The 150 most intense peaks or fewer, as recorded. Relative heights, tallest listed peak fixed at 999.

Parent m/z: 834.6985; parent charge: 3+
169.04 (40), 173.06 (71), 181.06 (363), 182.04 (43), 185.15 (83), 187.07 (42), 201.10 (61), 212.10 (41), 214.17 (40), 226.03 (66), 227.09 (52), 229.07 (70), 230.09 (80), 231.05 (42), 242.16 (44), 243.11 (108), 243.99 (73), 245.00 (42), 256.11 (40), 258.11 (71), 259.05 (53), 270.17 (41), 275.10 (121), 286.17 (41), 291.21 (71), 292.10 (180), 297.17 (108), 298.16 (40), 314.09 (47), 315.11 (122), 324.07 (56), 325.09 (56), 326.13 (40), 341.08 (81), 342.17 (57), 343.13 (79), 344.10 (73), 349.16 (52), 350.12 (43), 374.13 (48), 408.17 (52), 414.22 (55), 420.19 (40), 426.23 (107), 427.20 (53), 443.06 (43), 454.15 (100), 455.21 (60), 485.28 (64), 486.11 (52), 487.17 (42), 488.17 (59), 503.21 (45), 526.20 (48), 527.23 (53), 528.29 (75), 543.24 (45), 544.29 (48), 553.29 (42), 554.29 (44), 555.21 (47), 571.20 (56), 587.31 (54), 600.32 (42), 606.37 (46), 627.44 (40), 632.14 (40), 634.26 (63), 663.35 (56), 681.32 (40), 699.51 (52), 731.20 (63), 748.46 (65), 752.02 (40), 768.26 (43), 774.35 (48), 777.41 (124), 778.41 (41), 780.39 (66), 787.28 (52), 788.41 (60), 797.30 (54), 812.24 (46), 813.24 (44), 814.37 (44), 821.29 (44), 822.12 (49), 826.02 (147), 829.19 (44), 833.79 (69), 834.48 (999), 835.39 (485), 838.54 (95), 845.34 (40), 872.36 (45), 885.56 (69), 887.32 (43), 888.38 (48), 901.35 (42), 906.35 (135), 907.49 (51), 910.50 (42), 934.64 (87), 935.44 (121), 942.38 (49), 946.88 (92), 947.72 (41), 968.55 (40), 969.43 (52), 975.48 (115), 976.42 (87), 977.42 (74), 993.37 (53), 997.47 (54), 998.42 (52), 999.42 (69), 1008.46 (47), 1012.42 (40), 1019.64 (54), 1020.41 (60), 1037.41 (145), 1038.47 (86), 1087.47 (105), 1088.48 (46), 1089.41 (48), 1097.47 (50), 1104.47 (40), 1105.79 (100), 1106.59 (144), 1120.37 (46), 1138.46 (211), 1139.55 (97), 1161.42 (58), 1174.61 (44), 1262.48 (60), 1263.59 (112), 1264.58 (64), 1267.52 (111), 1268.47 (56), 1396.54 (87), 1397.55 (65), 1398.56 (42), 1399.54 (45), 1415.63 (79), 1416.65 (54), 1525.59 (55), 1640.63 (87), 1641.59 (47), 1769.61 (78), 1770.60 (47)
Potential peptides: {"YQGDGIVEDEEETMENNEEK[Label:13C(6)15N(2)]K[Label:13C(6)15N(2)]": "99%"}
PTMs: a heavy SILAC label on K20 and a heavy SILAC label on K21; Formula: C89[13C]12H156N22[15N]4O45S; Monoisotopic mass: 2501.0723 Da; Organism: Homo sapiens; Order taken from the database: Y1-Q2, D4-V7, N17-E18
Ion assignments: 291.21: y2+ +K[Label:13C(6)15N(2)]K[Label:13C(6)15N(2)], 420.19: y3+ +E, 663.35: y5+ +NE, 777.41: y6+ +N, 906.35: y7+ +E, 1037.41: y8+ +M, 1138.46: y9+ +T, 1267.52: y10+ +E, 1396.54: y11+ +E, 1525.59: y12+ +E, 1640.63: y13+ +D, 1769.61: y14+ +E, 885.56: y14++, 292.10: b2+ +YQ, 349.16: b3+ +G, 1106.59: b19++, 1174.61: b20++ +K[Label:13C(6)15N(2)], 888.38: y7-H2O+, 845.34: b8-NH3+, 275.10: b2-NH3+ or y4++, 778.41: y6+ iso1, 907.49: y7+ iso1, 1038.47: y8+ iso1, 1139.55: y9+ iso1, 1268.47: y10+ iso1, 1397.55: y11+ iso1, 1641.59: y13+ iso1, 1770.60: y14+ iso1

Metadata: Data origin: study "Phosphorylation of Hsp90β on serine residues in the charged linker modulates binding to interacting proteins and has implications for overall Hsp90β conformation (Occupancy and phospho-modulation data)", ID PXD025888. Sample origin: Homo sapiens. Measurements were performed with Orbitrap Fusion as the instrument. Fragment tolerance: 0.5 m/z.